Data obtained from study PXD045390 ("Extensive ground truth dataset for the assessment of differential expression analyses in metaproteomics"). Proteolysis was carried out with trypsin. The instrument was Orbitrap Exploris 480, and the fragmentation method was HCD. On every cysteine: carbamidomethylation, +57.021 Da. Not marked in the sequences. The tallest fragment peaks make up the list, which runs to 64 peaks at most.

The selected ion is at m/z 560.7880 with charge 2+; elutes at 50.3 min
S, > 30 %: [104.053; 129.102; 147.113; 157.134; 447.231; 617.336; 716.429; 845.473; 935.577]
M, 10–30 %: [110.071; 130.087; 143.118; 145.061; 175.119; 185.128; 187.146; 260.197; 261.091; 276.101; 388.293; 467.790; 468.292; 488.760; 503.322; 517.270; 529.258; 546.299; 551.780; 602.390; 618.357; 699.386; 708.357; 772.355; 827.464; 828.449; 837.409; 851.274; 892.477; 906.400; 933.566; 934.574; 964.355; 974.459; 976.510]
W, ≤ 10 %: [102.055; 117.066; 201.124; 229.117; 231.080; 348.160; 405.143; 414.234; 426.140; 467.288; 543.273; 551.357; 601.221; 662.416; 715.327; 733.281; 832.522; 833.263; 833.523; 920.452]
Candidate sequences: {"SGMENVDKIK": 0.99}
Mods: none
Monoisotopic mass: 1119.5594 Da
Error: +1.8 ppm
Share of listed intensity explained: 49%
Bonds covered: 9 of 9
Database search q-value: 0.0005
Termini: one end was not made by the enzyme
Order not fixed by the main ion series: none
Labelled peaks: {"immonium M": 104.053, "y6": 716.429, "y7": 845.473, "y1": 147.113, "y1-H2O": 129.102, "y9++": 517.270, "b9": 974.459, "y4": 503.322, "y1-NH3": 130.087, "y8++": 488.760, "b3": 276.101, "y3": 388.293, "y5": 602.390, "b2": 145.061, "y8": 976.510, "y2": 260.197, "y7-H2O": 827.464, "y7-NH3": 828.449, "parent-H2O++": 551.780, "ME internal": 261.091, "a2": 117.066, "b4": 405.143, "immonium E": 102.055, "b7": 733.281, "b6-NH3": 601.221, "y7-H2O++": 414.234}